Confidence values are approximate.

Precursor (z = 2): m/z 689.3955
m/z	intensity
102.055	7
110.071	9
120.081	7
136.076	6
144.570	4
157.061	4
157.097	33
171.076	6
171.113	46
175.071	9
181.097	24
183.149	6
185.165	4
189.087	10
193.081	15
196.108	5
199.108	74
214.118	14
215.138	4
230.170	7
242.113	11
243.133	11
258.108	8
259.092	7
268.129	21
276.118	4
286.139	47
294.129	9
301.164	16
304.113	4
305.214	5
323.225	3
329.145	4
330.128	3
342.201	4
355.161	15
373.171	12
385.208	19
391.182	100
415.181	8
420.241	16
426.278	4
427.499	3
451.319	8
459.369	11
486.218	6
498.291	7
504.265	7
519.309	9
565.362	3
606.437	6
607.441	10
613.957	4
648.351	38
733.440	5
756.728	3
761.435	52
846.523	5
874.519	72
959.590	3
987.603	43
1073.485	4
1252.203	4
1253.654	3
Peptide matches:
1. (tmtpro)-DVELLLPTSS | confident, 99%
Elemental formula: C55[13C]7H105N11[15N]2O21 | Monoisotopic mass: 1376.7724 Da | Explained intensity: 70% | Bonds covered: 8 of 9 | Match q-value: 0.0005 | From protein: CTTNBP2 N-terminal-like protein (CTTNBP2NL, Q9P2B4) | Taxon: Homo sapiens | Precursor neutral mass: 1376.776 Da
Fragment assignments: imm(E) = 102.055; TS-H2O internal = 171.076; PT-CO internal = 171.113; y2-H2O = 175.071; PT-H2O internal = 181.097; TS internal = 189.087; y2 = 193.081; PT internal = 199.108; EL-CO internal = 215.138; EL internal = 243.133; PTS-H2O internal = 268.129; y3-H2O = 276.118; PTS internal = 286.139; y3 = 294.129; whole tag = 305.214; VEL internal = 342.201; y4-H2O = 373.171; y4 = 391.182; b1 = 420.241; y5 = 504.265; b2 = 519.309; b3 = 648.351; a4 = 733.440; b4 = 761.435; a5 = 846.523; b5 = 874.519; b6 = 987.603

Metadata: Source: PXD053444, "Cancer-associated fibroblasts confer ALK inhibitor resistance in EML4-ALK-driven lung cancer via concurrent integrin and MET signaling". Origin (species): Homo sapiens. Urea lysis, reduction/alkylation, Lys-C digestion, TMTpro 16-plex labelling, pooling, high-pH reversed-phase fractionation into 24 concatenated fractions; nanoLC C18 120-min gradient, Q Exactive HF-X, top-20 DDA. The sample: run type: fraction series; extract: whole proteome (no phospho-enrichment); tmt channels: vehicle (DMSO) or ALK inhibitor (AL1), monoculture or coculture with fibroblasts, 4 replicates each; fraction: 11. Precursors were fragmented using HCD.